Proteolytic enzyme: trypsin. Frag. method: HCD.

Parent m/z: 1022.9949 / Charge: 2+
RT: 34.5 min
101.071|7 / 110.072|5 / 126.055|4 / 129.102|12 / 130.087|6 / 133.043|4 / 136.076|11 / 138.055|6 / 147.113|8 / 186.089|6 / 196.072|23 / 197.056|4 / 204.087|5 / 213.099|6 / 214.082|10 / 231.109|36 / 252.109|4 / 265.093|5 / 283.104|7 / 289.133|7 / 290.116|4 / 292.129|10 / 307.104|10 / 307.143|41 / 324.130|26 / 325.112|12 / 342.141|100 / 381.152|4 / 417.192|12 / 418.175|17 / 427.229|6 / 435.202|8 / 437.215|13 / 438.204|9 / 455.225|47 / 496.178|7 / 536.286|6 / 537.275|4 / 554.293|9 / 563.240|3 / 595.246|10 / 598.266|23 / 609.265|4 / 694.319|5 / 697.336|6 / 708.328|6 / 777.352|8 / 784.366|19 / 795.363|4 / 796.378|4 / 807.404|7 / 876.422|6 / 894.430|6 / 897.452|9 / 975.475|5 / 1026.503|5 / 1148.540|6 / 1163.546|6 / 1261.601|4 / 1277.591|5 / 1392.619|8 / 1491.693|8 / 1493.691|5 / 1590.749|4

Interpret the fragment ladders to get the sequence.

Neutral mass 2043.975 Da (precursor m/z 1022.9949, 2+).

y ions, from the C-terminus, starting at water plus a proton (19.018):
y1 147.113: +128.095 = K
y2 307.143: +160.030 = C(+57.02)
y3 435.202: +128.059 = Q
y4 598.266: +163.064 = Y
y5 697.336: +99.070 = V
y6 784.366: +87.030 = S
y7 897.452: +113.086 = L/I
y8 1026.503: +129.051 = E
y9 1163.546: +137.043 = H
y10 1277.591: +114.045 = N
y11 1392.619: +115.028 = D
y12 1491.693: +99.074 = V
y13 1590.749: +99.056 = V
Delta mass, final y ion to intact peptide (MH+): 454.23 = a stretch of undetermined residues

The b series goes from the N-terminus, and its starting value is a proton (1.007):
b ion 214.082: +213.075 = a stretch of undetermined residues
b ion 342.141: +128.059 = Q
b ion 455.225: +113.084 = L/I
b ion 554.293: +99.068 = V
b ion 1148.540: +594.247 = a stretch of undetermined residues

These steps get as far as (213.075 Da)QLVVDNHELSVYQC(+57.02)K, leaving the gaps open. I and L are not distinguished.

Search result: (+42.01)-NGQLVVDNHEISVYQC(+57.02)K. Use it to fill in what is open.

(+42.01)-NG weighs 213.075, for the gap of 213.075.
The whole peptide comes to 2043.968 Da, against 2043.975 measured.

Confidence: confident
Fragment matches:
mz,ion
147.11,y1
307.14,y2
435.20,y3
598.27,y4
697.34,y5
784.37,y6
897.45,y7
1026.50,y8
1163.55,y9
1277.59,y10
1392.62,y11
1491.69,y12
1590.75,y13
214.08,b2
342.14,b3
455.23,b4
554.29,b5
1148.54,b10
129.10,y1-H2O
130.09,y1-NH3
289.13,y2-H2O
290.12,y2-NH3
417.19,y3-H2O
418.18,y3-NH3
196.07,b2-H2O
197.06,b2-NH3
324.13,b3-H2O
325.11,b3-NH3
437.22,b4-H2O
438.20,b4-NH3
536.29,b5-H2O
186.09,a2
427.23,a4
252.11,internal NH
292.13,internal YQ
381.15,internal NHE
496.18,internal DNHE
101.07,imm. Q
110.07,imm. H
133.04,imm. C(cam)
136.08,imm. Y